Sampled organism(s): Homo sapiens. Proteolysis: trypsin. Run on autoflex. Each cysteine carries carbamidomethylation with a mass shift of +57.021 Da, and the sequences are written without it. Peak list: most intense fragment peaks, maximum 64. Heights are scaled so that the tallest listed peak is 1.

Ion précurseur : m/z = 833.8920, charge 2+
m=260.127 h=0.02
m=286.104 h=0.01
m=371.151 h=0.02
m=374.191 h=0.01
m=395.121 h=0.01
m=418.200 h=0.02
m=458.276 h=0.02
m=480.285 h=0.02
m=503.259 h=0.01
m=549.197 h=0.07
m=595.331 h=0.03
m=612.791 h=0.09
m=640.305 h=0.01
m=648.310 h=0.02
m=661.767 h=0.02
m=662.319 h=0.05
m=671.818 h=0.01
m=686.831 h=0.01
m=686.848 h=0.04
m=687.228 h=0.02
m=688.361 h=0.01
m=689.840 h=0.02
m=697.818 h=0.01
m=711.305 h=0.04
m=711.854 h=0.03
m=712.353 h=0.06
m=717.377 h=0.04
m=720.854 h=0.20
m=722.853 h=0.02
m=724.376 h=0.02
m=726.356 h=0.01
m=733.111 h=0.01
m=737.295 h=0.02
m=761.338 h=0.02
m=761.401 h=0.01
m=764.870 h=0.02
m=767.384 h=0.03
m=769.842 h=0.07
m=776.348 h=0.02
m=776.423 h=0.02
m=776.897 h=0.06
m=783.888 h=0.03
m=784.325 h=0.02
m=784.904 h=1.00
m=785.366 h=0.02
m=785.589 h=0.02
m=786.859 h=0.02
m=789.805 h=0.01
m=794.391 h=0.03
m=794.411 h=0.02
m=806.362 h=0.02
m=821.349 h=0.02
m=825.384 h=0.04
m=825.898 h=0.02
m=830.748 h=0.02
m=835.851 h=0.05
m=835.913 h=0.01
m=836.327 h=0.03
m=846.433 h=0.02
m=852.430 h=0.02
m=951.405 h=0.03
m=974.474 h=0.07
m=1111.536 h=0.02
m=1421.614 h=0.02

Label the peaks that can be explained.
717.377: y6+
974.474: y8+ +EQ
1111.536: y9+ +H
769.842: y12++ +S[Phospho]FL
661.767: b10++
1421.614: b11+ +V
711.305: b11++
720.854: y12-H3PO4++
761.338: y12-NH3++
458.276: b4-H3PO4+
595.331: b5-H3PO4+
724.376: b6-H3PO4+
852.430: b7-H3PO4+
612.791: b10-H3PO4++
662.319: b11-H3PO4++
711.854: b12-H3PO4++
784.904: precursor-H3PO4++
825.384: precursor-NH3++

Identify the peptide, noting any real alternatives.
KS[Phospho]FLHEQEENVVK
Est. probability: 99%
Other candidates: none close

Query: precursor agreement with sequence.
m/z calculated: 833.8955. Resulting error: -4.1 ppm.